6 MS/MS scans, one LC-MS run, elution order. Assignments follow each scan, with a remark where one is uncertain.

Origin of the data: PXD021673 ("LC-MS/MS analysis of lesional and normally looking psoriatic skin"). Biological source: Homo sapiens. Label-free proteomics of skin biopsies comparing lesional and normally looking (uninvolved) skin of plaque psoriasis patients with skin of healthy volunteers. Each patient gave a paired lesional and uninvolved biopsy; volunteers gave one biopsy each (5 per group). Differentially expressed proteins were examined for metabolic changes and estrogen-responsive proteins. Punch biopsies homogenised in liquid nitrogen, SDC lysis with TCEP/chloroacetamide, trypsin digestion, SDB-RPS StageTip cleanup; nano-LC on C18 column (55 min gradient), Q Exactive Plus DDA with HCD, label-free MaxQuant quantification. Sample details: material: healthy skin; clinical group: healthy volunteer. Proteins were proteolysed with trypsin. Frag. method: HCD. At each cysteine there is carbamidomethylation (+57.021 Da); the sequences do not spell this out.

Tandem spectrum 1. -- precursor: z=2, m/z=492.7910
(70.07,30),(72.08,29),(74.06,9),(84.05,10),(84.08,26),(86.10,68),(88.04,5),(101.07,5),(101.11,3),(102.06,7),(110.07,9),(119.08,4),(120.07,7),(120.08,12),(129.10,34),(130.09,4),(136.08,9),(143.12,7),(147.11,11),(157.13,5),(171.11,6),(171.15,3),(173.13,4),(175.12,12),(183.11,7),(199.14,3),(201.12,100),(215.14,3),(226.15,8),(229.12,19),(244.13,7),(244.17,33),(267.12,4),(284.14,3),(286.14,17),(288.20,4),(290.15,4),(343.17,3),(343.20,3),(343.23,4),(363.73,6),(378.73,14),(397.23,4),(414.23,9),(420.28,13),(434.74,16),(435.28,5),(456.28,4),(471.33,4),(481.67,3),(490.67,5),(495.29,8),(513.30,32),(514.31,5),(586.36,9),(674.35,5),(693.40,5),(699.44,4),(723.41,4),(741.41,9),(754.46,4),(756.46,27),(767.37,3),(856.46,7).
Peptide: DLGLDKVPK 0.99
Matched intensity: 67%
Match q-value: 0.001
From protein: Decorin (DCN, P07585)
Cleavage: one end was not made by the enzyme
Fragment assignments: Imm-P = 70.07 | Imm-V = 72.08 | Imm-K-NH3 = 84.08 | Imm-L/I = 86.10 | a1 = 88.04 | Imm-K = 101.11 | y1-H2O = 129.10 | y1-NH3 = 130.09 | int. LG-CO = 143.12 | y1 = 147.11 | int. LG = 171.11 | a2 = 201.12 | y2-H2O = 226.15 | b2 = 229.12 | int. DK = 244.13 | y2 = 244.17 | b3 = 286.14 | int. DKV = 343.20 | y7(2+) = 378.73 | int. GLDK = 414.23 | y8(2+) = 435.28 | int. LDKV = 456.28 | y4 = 471.33 | y5 = 586.36 | y6 = 699.44 | b7-H2O = 723.41 | b7 = 741.41 | y7 = 756.46

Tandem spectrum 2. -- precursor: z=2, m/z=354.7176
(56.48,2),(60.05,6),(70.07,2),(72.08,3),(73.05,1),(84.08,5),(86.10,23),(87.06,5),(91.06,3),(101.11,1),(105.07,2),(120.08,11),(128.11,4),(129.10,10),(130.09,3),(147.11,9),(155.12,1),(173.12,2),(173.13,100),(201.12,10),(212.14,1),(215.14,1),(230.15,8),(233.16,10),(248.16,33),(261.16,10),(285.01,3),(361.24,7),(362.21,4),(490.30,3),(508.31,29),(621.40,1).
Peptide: no reliable match

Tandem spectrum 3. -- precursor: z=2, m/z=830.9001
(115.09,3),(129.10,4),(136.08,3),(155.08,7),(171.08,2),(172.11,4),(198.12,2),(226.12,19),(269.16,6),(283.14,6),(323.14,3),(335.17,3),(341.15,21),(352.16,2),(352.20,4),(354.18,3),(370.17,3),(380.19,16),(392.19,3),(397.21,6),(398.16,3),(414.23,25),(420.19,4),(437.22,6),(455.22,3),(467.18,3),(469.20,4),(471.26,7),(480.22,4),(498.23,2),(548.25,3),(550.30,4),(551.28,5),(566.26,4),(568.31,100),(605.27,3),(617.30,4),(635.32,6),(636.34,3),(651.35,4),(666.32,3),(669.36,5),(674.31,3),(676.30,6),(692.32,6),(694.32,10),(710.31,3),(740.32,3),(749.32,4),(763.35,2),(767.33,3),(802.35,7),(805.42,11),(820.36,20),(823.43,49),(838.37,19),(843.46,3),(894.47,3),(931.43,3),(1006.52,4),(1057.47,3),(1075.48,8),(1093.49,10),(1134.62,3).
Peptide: GSPGADGPAGAPGTPGPQGI 0.90
Matched intensity: 72%
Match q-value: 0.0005
From protein: Collagen alpha-1(I) chain (COL1A1, P02452)
Cleavage: one end was not made by the enzyme
Fragment assignments: int. PG = 155.08 | int. PQ-CO = 198.12 | int. PQ = 226.12 | int. GPQ = 283.14 | int. PGAD = 341.15 | b5-H2O = 352.16 | b5 = 370.17 | int. PGPQ = 380.19 | y4-NH3 = 397.21 | y4 = 414.23 | int. PGPQG = 437.22 | y5 = 471.26 | y6-NH3 = 551.28 | y6 = 568.31 | y7-H2O = 651.35 | y7 = 669.36 | b9 = 710.31 | b10-H2O = 749.32 | b10 = 767.33 | y9-H2O = 805.42 | b11-H2O = 820.36 | y9 = 823.43 | b11 = 838.37 | y10 = 894.47 | b14-H2O = 1075.48 | b14 = 1093.49

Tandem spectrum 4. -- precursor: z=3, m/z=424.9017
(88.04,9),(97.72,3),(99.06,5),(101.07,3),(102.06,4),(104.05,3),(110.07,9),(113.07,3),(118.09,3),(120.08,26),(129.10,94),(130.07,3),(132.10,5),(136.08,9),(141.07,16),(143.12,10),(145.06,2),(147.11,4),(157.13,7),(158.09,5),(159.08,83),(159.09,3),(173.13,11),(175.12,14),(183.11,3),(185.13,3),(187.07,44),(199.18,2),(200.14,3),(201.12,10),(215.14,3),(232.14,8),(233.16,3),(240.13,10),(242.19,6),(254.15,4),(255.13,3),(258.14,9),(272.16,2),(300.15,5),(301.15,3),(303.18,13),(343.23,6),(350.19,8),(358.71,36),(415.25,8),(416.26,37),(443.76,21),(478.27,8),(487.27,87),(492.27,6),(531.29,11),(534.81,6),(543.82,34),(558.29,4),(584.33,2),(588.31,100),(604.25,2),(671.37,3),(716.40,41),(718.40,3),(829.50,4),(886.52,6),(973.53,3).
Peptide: DALSGLKGDLAGR 0.99
Matched intensity: 72%
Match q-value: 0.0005
From protein: Creatine kinase U-type, mitochondrial (CKMT1A, P12532)
Cleavage: one end was not made by the enzyme
Fragment assignments: a1 = 88.04 | int. SG = 145.06 | int. AL-CO = 157.13 | y1-NH3 = 158.09 | a2 = 159.08 | int. LS-CO = 173.13 | y1 = 175.12 | int. LS-H2O = 183.11 | int. AL = 185.13 | b2 = 187.07 | int. LS = 201.12 | y2 = 232.14 | int. LSG-H2O = 240.13 | int. LK = 242.19 | int. LSG = 258.14 | a3 = 272.16 | b3 = 300.15 | int. KGD = 301.15 | y3 = 303.18 | y7-NH3(2+) = 350.19 | y7(2+) = 358.71 | y8(2+) = 415.25 | y4 = 416.26 | y9(2+) = 443.76 | y10-H2O(2+) = 478.27 | y10(2+) = 487.27 | y5 = 531.29 | y11-H2O(2+) = 534.81 | y11(2+) = 543.82 | y6 = 588.31 | y7 = 716.40 | y8 = 829.50 | y9 = 886.52

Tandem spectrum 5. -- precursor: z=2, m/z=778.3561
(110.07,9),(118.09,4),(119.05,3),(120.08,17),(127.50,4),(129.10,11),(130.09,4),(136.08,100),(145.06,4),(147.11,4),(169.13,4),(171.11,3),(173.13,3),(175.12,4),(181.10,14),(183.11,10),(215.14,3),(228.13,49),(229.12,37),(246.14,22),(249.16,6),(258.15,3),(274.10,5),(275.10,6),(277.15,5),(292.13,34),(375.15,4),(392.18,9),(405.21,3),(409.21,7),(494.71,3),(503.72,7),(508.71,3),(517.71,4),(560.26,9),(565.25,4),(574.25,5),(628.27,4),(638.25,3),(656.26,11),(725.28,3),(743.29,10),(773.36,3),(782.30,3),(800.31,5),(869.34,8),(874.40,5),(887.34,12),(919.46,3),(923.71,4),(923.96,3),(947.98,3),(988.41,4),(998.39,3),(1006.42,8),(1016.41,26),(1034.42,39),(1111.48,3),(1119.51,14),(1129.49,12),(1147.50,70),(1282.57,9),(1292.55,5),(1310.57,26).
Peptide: SGETSGHSGSFLYQV 0.99
Matched intensity: 82%
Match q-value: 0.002
From protein: Filaggrin (FLG, P20930)
Cleavage: one end was not made by the enzyme
Fragment assignments: Imm-H = 110.07 | y1 = 118.09 | Imm-F = 120.08 | Imm-Y = 136.08 | b2 = 145.06 | y2-H2O = 228.13 | y2-NH3 = 229.12 | y2 = 246.14 | int. LY-CO = 249.16 | b3 = 274.10 | int. LY = 277.15 | int. YQ = 292.13 | b4 = 375.15 | y3-NH3 = 392.18 | int. LYQ = 405.21 | y3 = 409.21 | b11-H2O(2+) = 508.71 | b11(2+) = 517.71 | b12-H2O(2+) = 565.25 | b12(2+) = 574.25 | a7 = 628.27 | b7-H2O = 638.25 | b7 = 656.26 | b8 = 743.29 | b9-H2O = 782.30 | b9 = 800.31 | b10-H2O = 869.34 | b10 = 887.34 | a11 = 1006.42 | b11-H2O = 1016.41 | b11 = 1034.42 | a12 = 1119.51 | b12-H2O = 1129.49 | b12 = 1147.50 | a13 = 1282.57 | b13-H2O = 1292.55 | b13 = 1310.57

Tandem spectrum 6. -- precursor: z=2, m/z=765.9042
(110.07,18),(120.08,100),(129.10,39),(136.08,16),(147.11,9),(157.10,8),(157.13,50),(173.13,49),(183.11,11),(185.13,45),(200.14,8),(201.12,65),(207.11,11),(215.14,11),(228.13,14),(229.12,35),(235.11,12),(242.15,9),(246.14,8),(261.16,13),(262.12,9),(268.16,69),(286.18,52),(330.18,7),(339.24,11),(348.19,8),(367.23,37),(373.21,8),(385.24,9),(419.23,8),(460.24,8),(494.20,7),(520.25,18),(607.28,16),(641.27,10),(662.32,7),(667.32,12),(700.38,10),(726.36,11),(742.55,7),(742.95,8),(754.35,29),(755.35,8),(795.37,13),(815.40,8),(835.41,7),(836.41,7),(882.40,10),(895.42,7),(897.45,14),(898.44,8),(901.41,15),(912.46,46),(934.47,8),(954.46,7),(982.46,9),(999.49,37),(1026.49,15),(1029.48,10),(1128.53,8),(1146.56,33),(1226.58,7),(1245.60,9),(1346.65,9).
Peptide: AITVFSPDGHLFQV 0.99
Matched intensity: 66%
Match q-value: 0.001
Cleavage: one end was not made by the enzyme
Fragment assignments: Imm-H = 110.07 | Imm-F = 120.08 | a2 = 157.13 | int. TV-CO = 173.13 | int. TV-H2O = 183.11 | b2 = 185.13 | int. TV = 201.12 | int. FS-CO = 207.11 | int. IT = 215.14 | y2-H2O = 228.13 | y2-NH3 = 229.12 | int. FS = 235.11 | y2 = 246.14 | b3-H2O = 268.16 | b3 = 286.18 | int. TVF-H2O = 330.18 | int. TVF = 348.19 | b4-H2O = 367.23 | b4 = 385.24 | int. PDGHL = 520.25 | int. PDGHLF = 667.32 | y6 = 700.38 | y7 = 815.40 | y8-NH3 = 895.42 | y8 = 912.46 | y9-NH3 = 982.46 | y9 = 999.49 | y10 = 1146.56